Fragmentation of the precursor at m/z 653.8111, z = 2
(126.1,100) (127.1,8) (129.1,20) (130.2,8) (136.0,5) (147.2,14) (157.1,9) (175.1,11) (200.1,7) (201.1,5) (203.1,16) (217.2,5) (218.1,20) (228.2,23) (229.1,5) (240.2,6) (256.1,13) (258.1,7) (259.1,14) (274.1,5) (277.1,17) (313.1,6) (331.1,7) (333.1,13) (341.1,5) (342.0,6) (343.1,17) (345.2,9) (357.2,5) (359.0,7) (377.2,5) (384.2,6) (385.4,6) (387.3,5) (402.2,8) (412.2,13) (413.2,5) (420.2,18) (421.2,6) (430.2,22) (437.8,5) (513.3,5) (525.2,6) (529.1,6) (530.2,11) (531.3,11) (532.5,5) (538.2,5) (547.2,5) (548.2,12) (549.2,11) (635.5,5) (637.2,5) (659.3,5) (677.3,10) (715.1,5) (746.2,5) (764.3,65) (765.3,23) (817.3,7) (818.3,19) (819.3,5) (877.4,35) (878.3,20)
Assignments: 147.2 y1, 218.1 y2, 333.1 y3, 420.2 y4, 548.2 y5, 677.3 y6, 764.3 y7, 877.4 y8, 203.1 b2, 430.2 b4, 129.1 y1-H2O, 200.1 y2-H2O, 530.2 y5-H2O, 659.3 y6-H2O, 746.2 y7-H2O, 412.2 b4-H2O, 525.2 b5-H2O, 175.1 a2, 402.2 a4 or y4-H2O, 421.2 y4 M+1, 765.3 y7 M+1, 878.3 y8 M+1
Putative IDs:
* SDGK[+42.0106]ISEQSDAK: very high
PTMs: acetylation on K4
Monoisotopic mass: 1305.6048 Da
Precursor mass error: +2.1 ppm
Bonds covered: 9 of 11
Protein: ATP synthase F(1) complex subunit alpha, mitochondrial (Atp5f1a, Q03265)
Protein positions: 528-539
Neutral mass: 1305.608 Da

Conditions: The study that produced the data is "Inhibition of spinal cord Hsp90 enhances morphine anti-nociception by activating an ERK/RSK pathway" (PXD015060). Derived from Mus musculus. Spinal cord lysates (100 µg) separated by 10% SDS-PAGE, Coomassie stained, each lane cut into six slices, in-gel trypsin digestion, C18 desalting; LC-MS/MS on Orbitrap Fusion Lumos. Recorded for this sample: material: spinal cord lysate; extract: SDS-PAGE gel slice, in-gel trypsin digest. For these measurements the instrument was Orbitrap Fusion Lumos. Expect fragment mass errors of up to 0.5 m/z.